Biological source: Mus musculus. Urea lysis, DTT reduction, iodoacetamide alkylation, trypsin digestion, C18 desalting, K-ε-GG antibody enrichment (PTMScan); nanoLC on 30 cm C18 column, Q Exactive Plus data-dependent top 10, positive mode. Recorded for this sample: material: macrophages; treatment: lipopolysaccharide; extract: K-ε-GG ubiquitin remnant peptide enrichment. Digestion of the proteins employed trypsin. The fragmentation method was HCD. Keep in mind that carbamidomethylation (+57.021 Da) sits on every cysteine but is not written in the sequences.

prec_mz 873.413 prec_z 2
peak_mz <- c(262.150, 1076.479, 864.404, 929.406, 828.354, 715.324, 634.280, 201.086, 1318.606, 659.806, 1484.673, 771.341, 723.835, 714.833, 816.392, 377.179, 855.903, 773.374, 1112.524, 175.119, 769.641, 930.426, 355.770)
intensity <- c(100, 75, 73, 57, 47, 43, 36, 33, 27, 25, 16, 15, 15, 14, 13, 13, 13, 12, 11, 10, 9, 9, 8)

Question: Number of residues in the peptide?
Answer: Residues: 15.

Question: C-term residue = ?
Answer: Arginine [R].

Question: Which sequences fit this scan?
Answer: {"EAVQK[GG]FTGHGAEDSR": "99%"}

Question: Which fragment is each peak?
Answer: 175.119 y1 | 262.150 y2 | 377.179 y3 | 634.280 y6 | 771.341 y7 | 828.354 y8 | 929.406 y9 | 1076.479 y10 | 1318.606 y11 | 659.806 y11++ | 723.835 y12++ | 773.374 y13++ | 201.086 b2 | 1484.673 b13 | 714.833 y12-H2O++ | 715.324 y12-NH3++ | 864.404 precursor-H2O++

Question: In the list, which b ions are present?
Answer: b2 and b13.